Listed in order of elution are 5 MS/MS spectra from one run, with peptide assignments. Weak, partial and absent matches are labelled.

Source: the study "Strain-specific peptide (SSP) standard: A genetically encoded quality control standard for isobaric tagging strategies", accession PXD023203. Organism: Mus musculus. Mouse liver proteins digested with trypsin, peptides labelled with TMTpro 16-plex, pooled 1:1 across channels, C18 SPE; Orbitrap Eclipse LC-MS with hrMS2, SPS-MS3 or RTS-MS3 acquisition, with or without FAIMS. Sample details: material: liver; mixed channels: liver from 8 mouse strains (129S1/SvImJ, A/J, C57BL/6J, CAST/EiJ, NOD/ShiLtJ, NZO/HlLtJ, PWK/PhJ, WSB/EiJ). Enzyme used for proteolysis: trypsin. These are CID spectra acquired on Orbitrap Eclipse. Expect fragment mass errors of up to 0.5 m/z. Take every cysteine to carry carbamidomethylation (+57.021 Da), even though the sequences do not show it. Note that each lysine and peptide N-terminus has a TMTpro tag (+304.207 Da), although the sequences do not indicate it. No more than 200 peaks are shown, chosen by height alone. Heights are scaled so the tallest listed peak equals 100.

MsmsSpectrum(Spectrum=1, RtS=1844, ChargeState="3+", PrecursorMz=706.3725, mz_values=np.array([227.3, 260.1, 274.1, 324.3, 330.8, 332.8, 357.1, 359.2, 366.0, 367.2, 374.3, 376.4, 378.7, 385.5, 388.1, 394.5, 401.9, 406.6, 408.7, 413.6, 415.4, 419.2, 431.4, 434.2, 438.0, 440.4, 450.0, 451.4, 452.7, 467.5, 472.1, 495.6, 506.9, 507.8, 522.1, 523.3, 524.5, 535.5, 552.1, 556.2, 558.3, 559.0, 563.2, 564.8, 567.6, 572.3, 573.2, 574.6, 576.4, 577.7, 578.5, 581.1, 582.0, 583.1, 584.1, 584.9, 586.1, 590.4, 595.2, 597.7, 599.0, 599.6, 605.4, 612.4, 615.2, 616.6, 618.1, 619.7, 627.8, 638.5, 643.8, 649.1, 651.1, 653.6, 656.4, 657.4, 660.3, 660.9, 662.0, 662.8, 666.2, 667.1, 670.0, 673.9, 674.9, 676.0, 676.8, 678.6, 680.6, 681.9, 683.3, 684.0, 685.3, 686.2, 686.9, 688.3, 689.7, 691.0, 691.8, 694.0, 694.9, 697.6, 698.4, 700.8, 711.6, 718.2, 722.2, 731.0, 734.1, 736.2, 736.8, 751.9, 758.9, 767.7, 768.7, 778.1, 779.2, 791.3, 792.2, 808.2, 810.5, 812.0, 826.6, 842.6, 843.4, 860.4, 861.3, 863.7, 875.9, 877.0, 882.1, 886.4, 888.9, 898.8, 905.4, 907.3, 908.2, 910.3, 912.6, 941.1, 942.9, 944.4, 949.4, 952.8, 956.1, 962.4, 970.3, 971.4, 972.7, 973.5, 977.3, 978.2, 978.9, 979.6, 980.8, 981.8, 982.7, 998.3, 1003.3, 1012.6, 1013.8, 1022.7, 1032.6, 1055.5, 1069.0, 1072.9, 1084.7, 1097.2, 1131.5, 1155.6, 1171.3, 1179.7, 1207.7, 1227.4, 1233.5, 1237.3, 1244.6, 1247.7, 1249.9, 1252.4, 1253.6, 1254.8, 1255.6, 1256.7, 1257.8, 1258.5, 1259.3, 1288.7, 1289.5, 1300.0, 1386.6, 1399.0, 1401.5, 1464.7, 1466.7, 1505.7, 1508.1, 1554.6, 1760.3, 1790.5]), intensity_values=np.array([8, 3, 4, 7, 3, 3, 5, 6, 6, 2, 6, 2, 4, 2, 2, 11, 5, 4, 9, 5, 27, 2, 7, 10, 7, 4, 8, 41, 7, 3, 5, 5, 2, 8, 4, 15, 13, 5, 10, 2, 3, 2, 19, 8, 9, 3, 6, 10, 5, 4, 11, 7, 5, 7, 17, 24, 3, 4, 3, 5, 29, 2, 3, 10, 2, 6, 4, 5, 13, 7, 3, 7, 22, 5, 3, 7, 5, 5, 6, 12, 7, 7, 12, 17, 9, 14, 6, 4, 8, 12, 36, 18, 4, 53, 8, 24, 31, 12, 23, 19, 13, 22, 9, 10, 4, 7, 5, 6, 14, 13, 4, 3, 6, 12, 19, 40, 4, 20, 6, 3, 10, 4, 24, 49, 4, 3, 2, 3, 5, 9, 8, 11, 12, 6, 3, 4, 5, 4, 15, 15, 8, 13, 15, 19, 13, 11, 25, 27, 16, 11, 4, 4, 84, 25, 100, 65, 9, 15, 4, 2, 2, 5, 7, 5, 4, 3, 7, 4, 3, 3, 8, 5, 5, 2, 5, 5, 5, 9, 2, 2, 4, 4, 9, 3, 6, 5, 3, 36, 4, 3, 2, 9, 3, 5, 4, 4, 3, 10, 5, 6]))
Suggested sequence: EEPASGSAATPAAAEK with a sodium ion in place of a proton (+21.982 Da) (unlocalised) (90%)
Species: Mus musculus
Neutral mass: 2116.096 Da
Annotation: [(842.6, "y15++"), (451.4, "y1"), (778.1, "y14++"), (563.2, "b2"), (694.0, "y12++"), (912.6, "y6"), (944.4, "b7-H2O"), (578.5, "y9++"), (962.4, "b7"), (434.2, "b1"), (700.8, "precursor-H2O+++"), (1554.6, "y14"), (1084.7, "y8"), (660.3, "b3"), (1155.6, "y9"), (1386.6, "y12")]

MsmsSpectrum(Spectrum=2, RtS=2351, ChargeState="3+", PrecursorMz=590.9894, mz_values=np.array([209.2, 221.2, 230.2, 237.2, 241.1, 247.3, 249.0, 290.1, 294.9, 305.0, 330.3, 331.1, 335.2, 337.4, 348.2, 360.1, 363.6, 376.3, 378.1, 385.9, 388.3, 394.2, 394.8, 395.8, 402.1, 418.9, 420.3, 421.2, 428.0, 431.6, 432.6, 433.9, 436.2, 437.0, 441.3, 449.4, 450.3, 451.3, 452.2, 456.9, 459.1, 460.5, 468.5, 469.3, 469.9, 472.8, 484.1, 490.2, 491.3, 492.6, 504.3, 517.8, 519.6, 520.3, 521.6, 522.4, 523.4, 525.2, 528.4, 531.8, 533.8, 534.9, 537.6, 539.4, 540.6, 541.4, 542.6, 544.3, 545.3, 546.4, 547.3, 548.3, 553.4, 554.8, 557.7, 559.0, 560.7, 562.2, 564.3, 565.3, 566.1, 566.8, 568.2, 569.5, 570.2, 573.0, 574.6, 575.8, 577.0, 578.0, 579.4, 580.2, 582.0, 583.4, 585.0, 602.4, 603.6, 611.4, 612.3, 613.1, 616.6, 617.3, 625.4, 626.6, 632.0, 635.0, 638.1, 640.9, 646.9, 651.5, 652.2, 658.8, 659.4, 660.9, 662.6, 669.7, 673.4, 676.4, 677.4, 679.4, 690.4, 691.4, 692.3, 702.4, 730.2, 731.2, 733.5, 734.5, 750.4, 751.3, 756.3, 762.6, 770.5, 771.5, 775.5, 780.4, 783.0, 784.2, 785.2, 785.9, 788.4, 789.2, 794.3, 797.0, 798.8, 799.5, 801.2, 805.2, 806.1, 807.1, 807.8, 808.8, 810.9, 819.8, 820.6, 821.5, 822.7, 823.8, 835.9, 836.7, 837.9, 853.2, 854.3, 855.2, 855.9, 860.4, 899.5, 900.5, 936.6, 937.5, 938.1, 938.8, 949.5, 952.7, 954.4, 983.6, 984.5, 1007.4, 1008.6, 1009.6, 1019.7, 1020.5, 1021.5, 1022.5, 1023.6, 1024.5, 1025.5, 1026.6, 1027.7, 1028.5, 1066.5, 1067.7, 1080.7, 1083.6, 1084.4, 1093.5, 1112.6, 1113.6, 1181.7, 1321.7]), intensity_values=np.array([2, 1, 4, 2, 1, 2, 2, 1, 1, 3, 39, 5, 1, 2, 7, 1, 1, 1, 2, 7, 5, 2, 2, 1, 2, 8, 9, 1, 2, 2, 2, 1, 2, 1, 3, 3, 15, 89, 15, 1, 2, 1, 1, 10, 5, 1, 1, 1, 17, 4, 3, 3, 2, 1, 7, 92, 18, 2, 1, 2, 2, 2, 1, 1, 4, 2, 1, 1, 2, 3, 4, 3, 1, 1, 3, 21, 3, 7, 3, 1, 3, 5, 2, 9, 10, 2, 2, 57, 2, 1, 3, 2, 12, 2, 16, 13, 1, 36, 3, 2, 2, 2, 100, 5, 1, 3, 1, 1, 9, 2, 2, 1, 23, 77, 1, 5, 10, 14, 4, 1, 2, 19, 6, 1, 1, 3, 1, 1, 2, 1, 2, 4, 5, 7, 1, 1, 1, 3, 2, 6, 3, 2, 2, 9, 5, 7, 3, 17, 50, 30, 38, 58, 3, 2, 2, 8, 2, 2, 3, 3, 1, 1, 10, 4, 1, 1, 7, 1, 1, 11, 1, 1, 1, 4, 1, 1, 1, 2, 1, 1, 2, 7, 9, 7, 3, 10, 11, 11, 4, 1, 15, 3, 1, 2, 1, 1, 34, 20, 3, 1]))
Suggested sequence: DAVTYT[+27.9949]EHAK (90%)
Neutral mass: 1769.946 Da
Annotation: [(625.4, "b8++"), (522.4, "y2"), (451.3, "y1"), (660.9, "b9++"), (330.3, "y3++"), (1112.6, "b7"), (659.4, "y3"), (1113.6, "b7 M+1"), (691.4, "b4"), (523.4, "y2 M+1"), (491.3, "b2"), (585.0, "precursor-H2O+++"), (450.3, "y5-H2O++"), (452.2, "y1 M+1"), (676.4, "y9++"), (673.4, "b4-H2O"), (420.3, "b1"), (692.3, "b4 M+1"), (770.5, "y4-H2O"), (504.3, "y2-H2O"), (788.4, "y4"), (1181.7, "y7"), (421.2, "b1 M+1")]

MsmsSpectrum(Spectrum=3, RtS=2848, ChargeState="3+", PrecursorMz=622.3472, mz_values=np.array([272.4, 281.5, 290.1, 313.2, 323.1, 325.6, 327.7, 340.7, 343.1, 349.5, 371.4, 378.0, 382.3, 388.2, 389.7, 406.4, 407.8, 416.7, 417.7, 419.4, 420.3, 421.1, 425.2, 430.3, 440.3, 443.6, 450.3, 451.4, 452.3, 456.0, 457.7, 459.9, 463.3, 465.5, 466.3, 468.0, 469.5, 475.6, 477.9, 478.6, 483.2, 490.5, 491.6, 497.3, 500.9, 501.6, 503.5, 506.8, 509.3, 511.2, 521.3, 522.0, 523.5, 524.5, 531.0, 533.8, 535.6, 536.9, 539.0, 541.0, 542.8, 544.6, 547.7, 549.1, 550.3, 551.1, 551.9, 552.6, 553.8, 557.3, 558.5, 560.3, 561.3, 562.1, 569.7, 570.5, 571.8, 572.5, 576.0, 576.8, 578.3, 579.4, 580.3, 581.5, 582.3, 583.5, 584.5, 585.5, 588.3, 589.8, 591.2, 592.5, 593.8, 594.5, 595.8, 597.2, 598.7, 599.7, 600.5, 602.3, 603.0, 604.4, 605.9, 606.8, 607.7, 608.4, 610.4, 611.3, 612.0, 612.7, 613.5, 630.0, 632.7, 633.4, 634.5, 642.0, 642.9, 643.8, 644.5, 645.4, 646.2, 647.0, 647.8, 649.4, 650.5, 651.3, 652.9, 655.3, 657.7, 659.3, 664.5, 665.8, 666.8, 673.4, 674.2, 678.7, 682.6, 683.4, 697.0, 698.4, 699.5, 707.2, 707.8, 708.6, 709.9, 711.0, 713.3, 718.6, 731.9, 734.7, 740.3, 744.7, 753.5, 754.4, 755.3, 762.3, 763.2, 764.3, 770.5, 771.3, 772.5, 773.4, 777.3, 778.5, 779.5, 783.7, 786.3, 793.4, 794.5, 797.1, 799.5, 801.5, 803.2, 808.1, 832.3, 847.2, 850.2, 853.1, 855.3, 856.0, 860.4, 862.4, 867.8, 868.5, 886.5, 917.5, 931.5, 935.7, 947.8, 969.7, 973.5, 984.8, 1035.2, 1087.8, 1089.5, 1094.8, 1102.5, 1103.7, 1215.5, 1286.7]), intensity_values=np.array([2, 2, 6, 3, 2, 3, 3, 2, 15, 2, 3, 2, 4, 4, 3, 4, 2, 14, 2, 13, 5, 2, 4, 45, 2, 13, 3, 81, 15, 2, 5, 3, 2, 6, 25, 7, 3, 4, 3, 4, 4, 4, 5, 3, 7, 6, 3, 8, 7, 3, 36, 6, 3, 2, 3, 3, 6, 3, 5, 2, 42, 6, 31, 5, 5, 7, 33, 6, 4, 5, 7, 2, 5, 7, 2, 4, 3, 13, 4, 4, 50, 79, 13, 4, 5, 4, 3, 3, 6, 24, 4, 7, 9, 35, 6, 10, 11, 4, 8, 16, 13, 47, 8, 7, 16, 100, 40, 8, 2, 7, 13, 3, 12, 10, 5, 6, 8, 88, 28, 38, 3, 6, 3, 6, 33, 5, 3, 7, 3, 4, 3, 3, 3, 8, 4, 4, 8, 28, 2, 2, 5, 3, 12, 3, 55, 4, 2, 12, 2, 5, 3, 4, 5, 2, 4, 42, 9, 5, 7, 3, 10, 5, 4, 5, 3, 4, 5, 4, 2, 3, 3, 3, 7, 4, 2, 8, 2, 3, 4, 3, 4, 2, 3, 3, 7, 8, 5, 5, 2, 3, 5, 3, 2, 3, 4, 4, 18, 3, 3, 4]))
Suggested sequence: none found
Neutral mass: 1864.020 Da

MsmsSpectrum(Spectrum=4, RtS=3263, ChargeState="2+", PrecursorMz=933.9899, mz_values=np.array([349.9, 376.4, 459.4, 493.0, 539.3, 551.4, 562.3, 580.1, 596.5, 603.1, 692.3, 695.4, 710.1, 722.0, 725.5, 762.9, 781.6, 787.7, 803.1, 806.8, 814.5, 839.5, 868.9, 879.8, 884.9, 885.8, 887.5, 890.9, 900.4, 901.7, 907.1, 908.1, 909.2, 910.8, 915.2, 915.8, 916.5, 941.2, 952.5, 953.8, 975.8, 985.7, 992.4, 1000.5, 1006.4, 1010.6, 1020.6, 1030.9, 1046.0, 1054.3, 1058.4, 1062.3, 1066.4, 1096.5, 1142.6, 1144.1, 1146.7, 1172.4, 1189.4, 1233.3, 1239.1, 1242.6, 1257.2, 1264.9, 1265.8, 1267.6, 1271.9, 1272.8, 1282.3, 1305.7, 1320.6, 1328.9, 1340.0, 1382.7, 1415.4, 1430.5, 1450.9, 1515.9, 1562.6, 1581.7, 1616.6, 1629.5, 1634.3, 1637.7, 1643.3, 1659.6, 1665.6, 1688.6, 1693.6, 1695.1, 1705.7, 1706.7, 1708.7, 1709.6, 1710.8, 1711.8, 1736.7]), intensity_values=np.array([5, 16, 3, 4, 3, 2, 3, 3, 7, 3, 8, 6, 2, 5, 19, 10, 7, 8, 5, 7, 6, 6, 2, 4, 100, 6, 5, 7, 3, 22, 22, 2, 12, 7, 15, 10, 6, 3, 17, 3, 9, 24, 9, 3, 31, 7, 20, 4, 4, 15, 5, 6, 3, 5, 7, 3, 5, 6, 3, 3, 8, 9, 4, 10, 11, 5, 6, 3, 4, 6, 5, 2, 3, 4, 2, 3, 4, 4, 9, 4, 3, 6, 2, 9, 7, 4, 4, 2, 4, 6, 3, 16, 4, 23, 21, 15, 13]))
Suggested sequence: AYGENIGYS[+27.9949]EK (40%) or other (60%)
Neutral mass: 1865.965 Da
Annotation: [(725.5, "b4"), (952.5, "b6"), (376.4, "b1"), (915.8, "y5"), (992.4, "b7-NH3"), (1010.6, "y6-H2O"), (1142.6, "y7"), (596.5, "b3"), (839.5, "b5"), (695.4, "y3"), (539.3, "b2")]

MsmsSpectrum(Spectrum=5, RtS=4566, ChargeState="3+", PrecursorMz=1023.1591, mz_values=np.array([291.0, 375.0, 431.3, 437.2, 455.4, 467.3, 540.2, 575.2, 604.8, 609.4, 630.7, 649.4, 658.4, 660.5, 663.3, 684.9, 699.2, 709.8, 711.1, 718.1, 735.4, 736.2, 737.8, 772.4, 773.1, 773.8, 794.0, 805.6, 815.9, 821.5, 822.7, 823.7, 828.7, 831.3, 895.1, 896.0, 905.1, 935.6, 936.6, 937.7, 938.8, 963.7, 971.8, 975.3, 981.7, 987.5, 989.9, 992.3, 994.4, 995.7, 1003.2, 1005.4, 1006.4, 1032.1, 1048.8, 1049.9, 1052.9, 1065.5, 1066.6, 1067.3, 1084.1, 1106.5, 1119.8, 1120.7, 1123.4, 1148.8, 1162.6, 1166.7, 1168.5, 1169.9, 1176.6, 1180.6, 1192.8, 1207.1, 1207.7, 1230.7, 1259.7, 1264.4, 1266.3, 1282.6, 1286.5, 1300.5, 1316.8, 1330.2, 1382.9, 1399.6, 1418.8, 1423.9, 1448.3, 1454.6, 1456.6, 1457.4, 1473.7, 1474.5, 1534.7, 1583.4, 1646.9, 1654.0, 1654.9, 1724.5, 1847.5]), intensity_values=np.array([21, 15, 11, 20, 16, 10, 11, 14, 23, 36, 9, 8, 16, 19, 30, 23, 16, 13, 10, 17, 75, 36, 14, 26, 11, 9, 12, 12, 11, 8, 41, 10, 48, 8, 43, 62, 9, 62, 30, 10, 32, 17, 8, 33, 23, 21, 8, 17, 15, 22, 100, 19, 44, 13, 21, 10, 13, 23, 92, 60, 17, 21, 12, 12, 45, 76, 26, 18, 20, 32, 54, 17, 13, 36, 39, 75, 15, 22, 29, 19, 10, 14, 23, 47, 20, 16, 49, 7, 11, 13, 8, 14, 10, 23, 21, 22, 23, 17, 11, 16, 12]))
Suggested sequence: MLADSPPQDHSCCSGALYYGTK picked at isotope +1 (98%)
Species: Mus musculus
Neutral mass: 3066.455 Da (M+1 peak)
Annotation: [(1066.6, "b17++"), (735.4, "b4"), (935.6, "y5"), (1176.6, "y8"), (1123.4, "y17++"), (822.7, "b12++"), (609.4, "y3"), (936.6, "y5 M+1"), (772.4, "y4"), (1048.8, "y6"), (1166.7, "y18++"), (1259.7, "b9 or y20++"), (1119.8, "y7"), (1049.9, "y6 M+1"), (1423.9, "y10")]